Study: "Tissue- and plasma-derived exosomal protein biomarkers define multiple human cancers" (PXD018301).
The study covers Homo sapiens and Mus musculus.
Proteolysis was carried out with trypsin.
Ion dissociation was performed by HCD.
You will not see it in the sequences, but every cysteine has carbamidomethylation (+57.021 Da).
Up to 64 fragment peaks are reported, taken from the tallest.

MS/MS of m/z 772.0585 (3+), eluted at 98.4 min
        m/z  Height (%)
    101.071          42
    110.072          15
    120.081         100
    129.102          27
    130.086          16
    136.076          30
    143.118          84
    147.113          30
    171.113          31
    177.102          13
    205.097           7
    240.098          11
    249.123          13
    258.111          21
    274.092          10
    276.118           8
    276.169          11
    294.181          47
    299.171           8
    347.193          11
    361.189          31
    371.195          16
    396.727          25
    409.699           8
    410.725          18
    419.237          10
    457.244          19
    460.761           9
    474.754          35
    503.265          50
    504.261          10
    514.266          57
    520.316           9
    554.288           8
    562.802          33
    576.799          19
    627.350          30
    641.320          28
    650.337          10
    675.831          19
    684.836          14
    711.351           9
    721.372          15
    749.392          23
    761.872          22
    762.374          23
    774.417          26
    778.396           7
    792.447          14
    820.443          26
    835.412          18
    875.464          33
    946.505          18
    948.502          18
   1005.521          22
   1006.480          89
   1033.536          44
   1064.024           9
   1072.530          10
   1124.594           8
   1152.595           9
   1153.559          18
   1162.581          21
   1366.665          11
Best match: AVQHREVQGFESATFLGYFK (0.99)
Theoretical neutral mass: 2313.1542 Da; Precursor mass error: -0.2 ppm; Explained intensity: 77%; Order taken from the database: A1-V2, H4-E6
Peak assignments: imm. Q 101.07, imm. H 110.07, imm. F 120.08, y1-H2O 129.10, y1-NH3 130.09, imm. Y 136.08, a2 143.12, y1 147.11, b2 171.11, GF-CO internal 177.10, GF internal 205.10, y4-NH3²⁺ 249.12, y2-H2O 276.17, y2 294.18, b3 299.17, b6²⁺ 361.19, b7²⁺ 410.73, y3 457.24, b8²⁺ 474.75, b9²⁺ 503.27, y4 514.27, b10²⁺ 576.80, y5 627.35, b11²⁺ 641.32, b12-H2O²⁺ 675.83, b12²⁺ 684.84, b13-H2O²⁺ 711.35, b6 721.37, b14-H2O²⁺ 761.87, b14-H2O²⁺ isotope 762.37, y6 774.42, a7 792.45, b7 820.44, b15-H2O²⁺ 835.41, y7 875.46, y8 946.51, b8 948.50, b9 1005.52, y9 1033.54, y18-NH3²⁺ 1064.02, y18²⁺ 1072.53, a10 1124.59, b10 1152.60, y10 1162.58, y12 1366.67